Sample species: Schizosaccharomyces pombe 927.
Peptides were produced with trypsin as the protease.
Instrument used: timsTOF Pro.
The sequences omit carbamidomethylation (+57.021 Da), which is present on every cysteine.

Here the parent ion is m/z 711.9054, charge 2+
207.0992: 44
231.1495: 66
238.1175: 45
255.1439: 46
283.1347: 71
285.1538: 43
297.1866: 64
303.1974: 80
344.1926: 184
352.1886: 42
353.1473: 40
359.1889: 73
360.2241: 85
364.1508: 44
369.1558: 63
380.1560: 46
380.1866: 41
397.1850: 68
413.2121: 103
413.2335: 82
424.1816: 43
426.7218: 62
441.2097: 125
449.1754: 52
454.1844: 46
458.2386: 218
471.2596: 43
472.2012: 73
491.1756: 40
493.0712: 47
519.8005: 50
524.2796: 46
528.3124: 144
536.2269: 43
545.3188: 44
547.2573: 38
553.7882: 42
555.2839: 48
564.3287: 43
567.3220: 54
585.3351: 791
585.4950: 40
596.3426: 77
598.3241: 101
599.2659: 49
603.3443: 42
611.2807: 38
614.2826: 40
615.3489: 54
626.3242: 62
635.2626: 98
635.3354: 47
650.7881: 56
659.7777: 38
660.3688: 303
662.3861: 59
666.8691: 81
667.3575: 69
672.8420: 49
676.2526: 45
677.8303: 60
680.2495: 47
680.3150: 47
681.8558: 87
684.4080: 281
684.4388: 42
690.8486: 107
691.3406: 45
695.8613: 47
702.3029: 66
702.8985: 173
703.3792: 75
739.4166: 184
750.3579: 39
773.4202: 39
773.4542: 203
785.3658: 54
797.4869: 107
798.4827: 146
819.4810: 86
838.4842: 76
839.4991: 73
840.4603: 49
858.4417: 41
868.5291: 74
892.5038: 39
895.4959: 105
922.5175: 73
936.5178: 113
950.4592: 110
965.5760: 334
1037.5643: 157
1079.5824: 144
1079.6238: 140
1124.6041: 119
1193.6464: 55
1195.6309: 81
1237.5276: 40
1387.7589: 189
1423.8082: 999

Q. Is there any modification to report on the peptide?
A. Nope.

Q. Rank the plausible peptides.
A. TKNNPALVGPAGVGK
Probability correct: 99%
Alternatives: none in contention

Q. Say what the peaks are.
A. 585.3351 = y(7)+; 965.5760 = y(11)+; 684.4080 = y(8)+; 458.2386 = b(4)+; 739.4166 = b(7)+; 344.1926 = b(3)+; 702.8985 = parent-H2O++; 528.3124 = y(6)+; 1079.6238 = y(12)+; 441.2097 = b(4)-NH3+; 797.4869 = y(9)+; 895.4959 = b(9)+; 360.2241 = y(4)+; 303.1974 = y(3)+; 838.4842 = b(8)+; 868.5291 = y(10)+; 397.1850 = NNPA internal; 626.3242 = b(6)+; 1193.6464 = y(13)+; 555.2839 = b(5)+; 285.1538 = AGVG internal